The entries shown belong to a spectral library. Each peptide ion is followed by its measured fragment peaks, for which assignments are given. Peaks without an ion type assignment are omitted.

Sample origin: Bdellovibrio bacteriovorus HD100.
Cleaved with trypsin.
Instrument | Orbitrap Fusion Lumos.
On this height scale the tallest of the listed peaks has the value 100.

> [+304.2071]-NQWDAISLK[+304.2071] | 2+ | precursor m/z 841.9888
<pre>
1264.719  7 "y8"
1232.659  15 "b8"
1214.649  24 "b8-18"
1204.660  4 "a8"
1136.664  17 "y7"
1119.570  29 "b7"
1101.561  12 "b7-18"
1032.540  76 "b6"
1004.548  19 "a6"
950.583  30 "y6"
919.456  75 "b5"
891.462  11 "a5"
848.420  100 "b4"
835.555  56 "y5"
833.475  29 "parent-17^2"
832.984  11 "parent-18^2"
831.393  8 "b4-17"
764.522  27 "y4"
733.391  19 "b3"
705.400  17 "a3"
651.435  92 "y3"
564.403  27 "y2"
547.315  49 "b2"
519.322  8 "a2"
451.319  79 "y1"
419.257  40 "b1"
373.150  5 "internal WDA"
305.214  17 "tag ion"
</pre>
Confidence: 99%

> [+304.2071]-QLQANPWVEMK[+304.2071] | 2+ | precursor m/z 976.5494
<pre>
1519.822  9 "y10"
1501.777  5 "b10"
1406.742  7 "y9"
1389.715  4 "y9-17"
1370.739  13 "b9"
1353.704  2 "b9-17"
1278.682  15 "y8"
1241.695  16 "b8"
1224.669  3 "b8-17"
1213.699  4 "a8"
1207.646  19 "y7"
1190.618  3 "y7-17"
1142.628  18 "b7"
1125.600  4 "b7-17"
1114.633  11 "a7"
1093.603  88 "y6"
1075.591  5 "y6-18"
996.550  10 "y5"
968.036  18 "parent-17^2"
967.546  3 "parent-18^2"
956.548  7 "b6"
859.495  100 "b5"
842.467  6 "b5-17"
831.500  15 "a5"
810.471  28 "y4"
745.453  45 "b4"
717.457  6 "a4"
711.403  49 "y3"
693.392  8 "y3-18"
674.415  55 "b3"
646.420  10 "a3"
582.360  35 "y2"
546.357  36 "b2"
518.362  8 "a2"
512.250  6 "internal PWVE"
451.320  36 "y1"
433.273  59 "b1"
405.278  13 "a1"
398.182  2 "internal NPW"
383.207  4 "internal PWV"
305.214  12 "tag ion"
284.139  5 "internal PW"
256.144  4 "internal PW-28"
</pre>
Confidence: 99%